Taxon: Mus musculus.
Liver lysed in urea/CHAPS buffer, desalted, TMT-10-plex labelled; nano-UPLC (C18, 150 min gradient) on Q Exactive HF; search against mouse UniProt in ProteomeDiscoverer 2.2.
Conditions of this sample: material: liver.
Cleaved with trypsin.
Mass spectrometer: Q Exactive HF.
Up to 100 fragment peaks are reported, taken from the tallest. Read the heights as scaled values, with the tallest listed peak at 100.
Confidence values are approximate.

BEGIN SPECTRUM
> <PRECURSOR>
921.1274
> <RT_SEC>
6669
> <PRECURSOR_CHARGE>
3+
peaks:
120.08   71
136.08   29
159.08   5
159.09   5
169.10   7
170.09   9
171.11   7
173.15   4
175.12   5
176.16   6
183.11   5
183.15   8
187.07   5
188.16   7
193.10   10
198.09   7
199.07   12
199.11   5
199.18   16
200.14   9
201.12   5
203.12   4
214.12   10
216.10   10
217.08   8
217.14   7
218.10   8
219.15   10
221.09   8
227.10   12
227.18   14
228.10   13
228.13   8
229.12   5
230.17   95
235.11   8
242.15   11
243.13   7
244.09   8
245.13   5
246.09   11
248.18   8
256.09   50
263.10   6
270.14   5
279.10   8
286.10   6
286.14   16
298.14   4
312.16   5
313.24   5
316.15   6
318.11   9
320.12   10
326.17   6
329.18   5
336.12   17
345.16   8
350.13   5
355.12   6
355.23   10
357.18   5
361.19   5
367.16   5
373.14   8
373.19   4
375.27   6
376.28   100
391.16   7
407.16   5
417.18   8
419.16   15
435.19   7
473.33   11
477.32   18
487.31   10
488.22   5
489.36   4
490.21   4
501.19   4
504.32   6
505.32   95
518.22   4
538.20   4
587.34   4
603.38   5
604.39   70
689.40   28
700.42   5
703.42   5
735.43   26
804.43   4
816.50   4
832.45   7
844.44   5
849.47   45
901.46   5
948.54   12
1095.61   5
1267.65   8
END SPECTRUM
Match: ILQSSSEVGYDAMLGDFVNMVEK[TMT6plex]
Match confidence: 99%
Calculated monoisotopic mass: 2760.3553 Da
Mass error: +1.8 ppm
Matched intensity: 70%
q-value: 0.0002
Taxon: Mus musculus
Order taken from the database: S4-V8, Y10-L14, G15-D16
Fragment annotation: y1 (376.28); tag ion (230.17); y2 (505.32); F immonium (120.08); y3 (604.39); y5 (849.47); Y immonium (136.08); y4 (735.43); internal GYD (336.12); a2 (199.18); internal EVG (286.14); b2 (227.18); y6 (948.54); internal SE-H2O (199.07); internal LQ (242.15); internal NM (246.09); internal GY-CO (193.10); b3 (355.23); internal QS (216.10); y2-H2O (487.31); internal GDF (320.12); internal VN (214.12); internal DAM (318.11); y9 (1267.65); internal SE (217.08); internal YD (279.10); internal GY (221.09); internal DF-CO (235.11); internal NM-CO (218.10); internal VNM (345.16); internal MLGD (417.18); internal LG (171.11); internal QS-H2O (198.09); internal VGYD (435.19); y5-NH3 (832.45); internal ML-CO (217.14); internal DF (263.10); internal SEV (316.15); internal DA-CO (159.08); b8 (844.44); internal LQS (329.18); internal YDA (350.13); internal DA (187.07); internal ML (245.13); internal GYDA (407.16); internal EV-CO (201.12); internal FVN (361.19); y7 (1095.61); internal EV (229.12); b9 (901.46); internal AMLG (373.19); internal SEV-H2O (298.14)